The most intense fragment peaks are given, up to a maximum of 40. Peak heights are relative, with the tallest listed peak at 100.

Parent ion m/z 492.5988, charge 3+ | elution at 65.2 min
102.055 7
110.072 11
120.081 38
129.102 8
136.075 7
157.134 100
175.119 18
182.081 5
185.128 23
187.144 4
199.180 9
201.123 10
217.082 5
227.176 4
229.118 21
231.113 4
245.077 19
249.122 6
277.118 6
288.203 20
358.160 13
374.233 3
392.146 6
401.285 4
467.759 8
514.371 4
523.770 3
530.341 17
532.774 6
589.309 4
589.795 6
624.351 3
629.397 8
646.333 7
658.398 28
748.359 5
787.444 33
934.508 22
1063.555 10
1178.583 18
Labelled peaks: 175.119 [y(1) +R], 288.203 [y(2) +L], 530.341 [y(3) +K(gg)], 658.398 [y(4) +Q], 787.444 [y(5) +E], 934.508 [y(6) +F], 467.759 [y(6)^2+], 1063.555 [y(7) +E], 1178.583 [y(8) +D], 589.795 [y(8)^2+], 646.333 [y(9)^2+ +I], 185.128 [b(2) +AI], 523.770 [y(7)-NH3^2+], 157.134 [a(2)], 199.180 [internal-II-CO], 201.123 [internal-ID-CO], 217.082 [internal-DE-CO], 227.176 [internal-II], 229.118 [internal-ID], 245.077 [internal-DE], 249.122 [internal-EF-CO], 277.118 [internal-EF], 358.160 [internal-IDE], 392.146 [internal-DEF], 102.055 [immonium E], 120.081 [immonium F]
Peptide call: AIIDEFEQK(gg)LR
Match confidence: very strong
Molecular formula: C65H106N18O21
Theoretical neutral mass: 1474.7780 Da
Precursor error: -2.3 ppm
Intensity explained: 85%
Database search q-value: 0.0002
Protein match: Condensin complex subunit 1 (Ncapd2, Q8K2Z4)
Residues: 1270-1280
Order not fixed by the main ion series: A1-I2

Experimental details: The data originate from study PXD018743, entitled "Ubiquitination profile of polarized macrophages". Source organism: Mus musculus. Experimental condition: material: macrophages; treatment: interleukin-4; extract: K-ε-GG ubiquitin remnant peptide enrichment. The protein sample was treated with trypsin for digestion. Instrument used: Q Exactive. Fragmentation used: HCD.